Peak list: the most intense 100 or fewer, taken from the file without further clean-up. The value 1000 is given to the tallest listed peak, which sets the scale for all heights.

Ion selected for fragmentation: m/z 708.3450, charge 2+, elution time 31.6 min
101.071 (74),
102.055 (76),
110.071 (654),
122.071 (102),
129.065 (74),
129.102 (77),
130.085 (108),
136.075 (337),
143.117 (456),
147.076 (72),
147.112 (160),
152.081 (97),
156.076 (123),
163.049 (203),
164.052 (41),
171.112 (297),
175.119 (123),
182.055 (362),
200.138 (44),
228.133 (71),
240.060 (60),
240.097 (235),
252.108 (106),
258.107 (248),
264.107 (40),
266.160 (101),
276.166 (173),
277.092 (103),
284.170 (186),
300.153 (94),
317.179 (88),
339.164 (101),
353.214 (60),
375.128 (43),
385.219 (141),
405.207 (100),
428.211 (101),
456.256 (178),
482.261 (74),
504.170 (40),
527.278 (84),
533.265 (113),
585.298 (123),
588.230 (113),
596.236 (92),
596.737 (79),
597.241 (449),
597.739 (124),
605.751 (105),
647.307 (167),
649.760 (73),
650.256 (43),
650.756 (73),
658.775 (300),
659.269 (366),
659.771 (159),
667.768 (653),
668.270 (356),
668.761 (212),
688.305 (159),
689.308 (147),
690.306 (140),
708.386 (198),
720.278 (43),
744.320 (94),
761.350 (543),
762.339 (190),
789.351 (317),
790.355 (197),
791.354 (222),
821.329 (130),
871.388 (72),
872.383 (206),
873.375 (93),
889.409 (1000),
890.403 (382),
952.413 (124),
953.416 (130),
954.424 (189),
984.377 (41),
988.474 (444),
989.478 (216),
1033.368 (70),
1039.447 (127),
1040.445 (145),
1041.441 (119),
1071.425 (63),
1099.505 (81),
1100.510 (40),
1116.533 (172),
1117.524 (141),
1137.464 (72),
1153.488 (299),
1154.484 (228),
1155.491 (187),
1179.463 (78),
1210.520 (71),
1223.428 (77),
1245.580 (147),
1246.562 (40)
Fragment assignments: Imm-Q (101.071), Imm-E (102.055), a(2) (143.117), b(2) (171.112), y(1) (175.119), y(2) (276.166), b(3) (300.153), y(3) (405.207), b(4) (428.211), b(5) (527.278), y(4) (533.265), y(5) (647.307), y(6)-NH3 (744.320), y(6) (761.350), y(7)-NH3 (872.383), y(7) (889.409), y(8) (988.474), y(8) iso1 (989.478), y(9)-NH3 (1099.505), y(9)-NH3 iso1 (1100.510), y(9) (1116.533), y(10) (1245.580)
Likeliest peptide: GIEQVQNNQETR
Assignment confidence: secure
Modifications: none
Molecular formula: C56H94N20O23
Monoisotopic mass: 1414.6801 Da
Intensity explained: 28%
Cleavages seen: 10 of 11
Protein: DUF58 domain-containing protein (VC_A0174, Q9KMZ2)
Residues: 247-258
Precursor neutral mass: 1414.675 Da

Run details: Sampled organism(s): Vibrio cholerae O1 biovar El Tor str. N16961. Sample details: material: cell lysate immunoprecipitate; genotype: wild type with empty vector control; treatment: anti-FLAG pull-down; medium: LB; time: mid-log phase. The protease used was trypsin. Instrument: Q Exactive Plus; fragmentation: HCD.